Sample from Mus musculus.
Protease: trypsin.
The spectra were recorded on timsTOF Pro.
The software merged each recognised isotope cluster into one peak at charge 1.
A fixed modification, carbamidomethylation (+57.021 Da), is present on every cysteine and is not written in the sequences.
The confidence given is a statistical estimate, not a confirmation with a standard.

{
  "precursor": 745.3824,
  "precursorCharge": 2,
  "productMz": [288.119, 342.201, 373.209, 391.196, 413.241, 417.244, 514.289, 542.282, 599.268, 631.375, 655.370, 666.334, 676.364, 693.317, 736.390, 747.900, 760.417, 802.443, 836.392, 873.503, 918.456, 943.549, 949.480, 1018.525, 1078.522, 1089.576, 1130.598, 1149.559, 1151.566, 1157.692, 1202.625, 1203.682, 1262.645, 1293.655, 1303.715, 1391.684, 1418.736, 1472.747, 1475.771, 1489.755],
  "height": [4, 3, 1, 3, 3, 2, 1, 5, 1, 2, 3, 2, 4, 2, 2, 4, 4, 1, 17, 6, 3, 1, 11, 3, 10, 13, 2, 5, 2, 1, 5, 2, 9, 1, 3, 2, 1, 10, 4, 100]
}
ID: ADTIDTIEK[hydroxyisobutyryl]EIR
Assignment confidence: 0.40
Lower-ranked matches: nothing close
Matched peaks: b(3) (288.12), y(3) (417.24), b(6)-18 (599.27), y(4) (631.38), prec-18^2 (736.39), y(5) (760.42), y(6) (873.50), y(8) (1089.58), y(10) (1303.72), y(11) (1418.74)